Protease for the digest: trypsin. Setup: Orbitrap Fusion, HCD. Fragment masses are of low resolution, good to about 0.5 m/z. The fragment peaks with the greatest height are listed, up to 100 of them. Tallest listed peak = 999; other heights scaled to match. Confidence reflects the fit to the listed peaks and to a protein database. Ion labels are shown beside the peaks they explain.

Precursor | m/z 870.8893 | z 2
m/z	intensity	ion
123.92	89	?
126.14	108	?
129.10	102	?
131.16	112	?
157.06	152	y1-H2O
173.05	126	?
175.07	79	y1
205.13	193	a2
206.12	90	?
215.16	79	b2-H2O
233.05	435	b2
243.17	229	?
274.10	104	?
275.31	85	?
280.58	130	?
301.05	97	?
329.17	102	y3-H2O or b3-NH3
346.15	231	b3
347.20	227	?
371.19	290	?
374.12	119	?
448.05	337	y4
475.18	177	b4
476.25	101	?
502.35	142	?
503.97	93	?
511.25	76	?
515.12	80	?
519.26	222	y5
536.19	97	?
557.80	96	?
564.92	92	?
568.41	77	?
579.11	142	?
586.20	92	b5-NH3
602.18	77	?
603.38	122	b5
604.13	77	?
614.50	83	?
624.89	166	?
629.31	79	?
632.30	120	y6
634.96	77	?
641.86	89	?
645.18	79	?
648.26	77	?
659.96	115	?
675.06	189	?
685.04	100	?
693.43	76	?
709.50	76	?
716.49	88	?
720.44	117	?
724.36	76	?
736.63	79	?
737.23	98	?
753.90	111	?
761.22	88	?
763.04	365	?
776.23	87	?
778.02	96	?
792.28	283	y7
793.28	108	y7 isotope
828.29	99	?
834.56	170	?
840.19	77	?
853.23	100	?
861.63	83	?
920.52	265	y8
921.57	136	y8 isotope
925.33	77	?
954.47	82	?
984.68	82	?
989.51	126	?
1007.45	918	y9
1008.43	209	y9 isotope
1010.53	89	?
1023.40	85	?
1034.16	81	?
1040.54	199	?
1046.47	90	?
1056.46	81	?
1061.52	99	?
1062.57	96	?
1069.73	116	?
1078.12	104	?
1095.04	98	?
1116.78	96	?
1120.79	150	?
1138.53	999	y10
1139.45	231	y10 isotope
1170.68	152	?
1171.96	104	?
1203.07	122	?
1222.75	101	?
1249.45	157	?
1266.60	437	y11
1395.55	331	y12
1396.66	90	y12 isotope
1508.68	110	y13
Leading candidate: TMLEQMSQC(+57.02)LATGDR, 99%
Elemental formula: C68H117N21O26S3
Calculated monoisotopic mass: 1739.7641 Da
Mass error: -0.0 ppm
Explained intensity: 44%
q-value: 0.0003
Neutral mass: 1739.764 Da